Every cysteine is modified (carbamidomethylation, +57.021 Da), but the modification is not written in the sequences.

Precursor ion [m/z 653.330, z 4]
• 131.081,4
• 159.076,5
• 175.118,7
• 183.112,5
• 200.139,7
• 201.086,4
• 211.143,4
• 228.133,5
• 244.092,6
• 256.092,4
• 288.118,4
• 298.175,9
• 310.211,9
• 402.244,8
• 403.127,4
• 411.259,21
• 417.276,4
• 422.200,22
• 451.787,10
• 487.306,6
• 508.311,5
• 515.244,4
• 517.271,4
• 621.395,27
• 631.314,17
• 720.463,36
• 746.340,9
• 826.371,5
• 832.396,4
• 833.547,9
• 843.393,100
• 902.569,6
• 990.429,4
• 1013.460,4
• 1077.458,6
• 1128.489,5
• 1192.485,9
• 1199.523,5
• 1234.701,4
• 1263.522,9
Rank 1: TPVLPIVLSAENLADSM[+15.9949]PDNDNIR 99%
Monoisotopic mass: 2609.3007 Da | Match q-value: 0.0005 | Protein: histidine kinase (NVIE_001040, A0A060HFY7) | Position in protein: 384-407 | Protein's organism: Nitrososphaera viennensis | Order not shown by the fragments: T1-V3, S9-N12, N22-I23
Ion assignments:
internal-SA-CO	131.081
internal-SA	159.076
y1	175.118
internal-NL-CO	200.139
internal-AE	201.086
internal-LP	211.143
internal-NL	228.133
internal-EN	244.092
internal-SAE	288.118
b3	298.175
internal-PVL	310.211
y3	402.244
b4	411.259
y7++	422.200
b5	508.311
y4	517.271
b6	621.395
y5	631.314
b7	720.463
y6	746.340
y7-NH3	826.371
b8	833.547
y7	843.393
b9-H2O	902.569
y8	990.429
y9-CH4SO	1013.460
y9	1077.458
y10-CH4SO	1128.489
y10	1192.485
y11-CH4SO	1199.523
b12	1234.701
y11	1263.522

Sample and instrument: This one is from Nitrososphaera viennensis EN76. Sample details: strain: EN76; material: membrane protein complex (ammonia monooxygenase band); treatment: DSSO cross-linking; medium: freshwater medium with ammonium chloride and pyruvate, continuous culture; extract: DDM membrane extract, BN-PAGE band 7. Digestion of the proteins employed trypsin. Acquired on Q Exactive HF with HCD.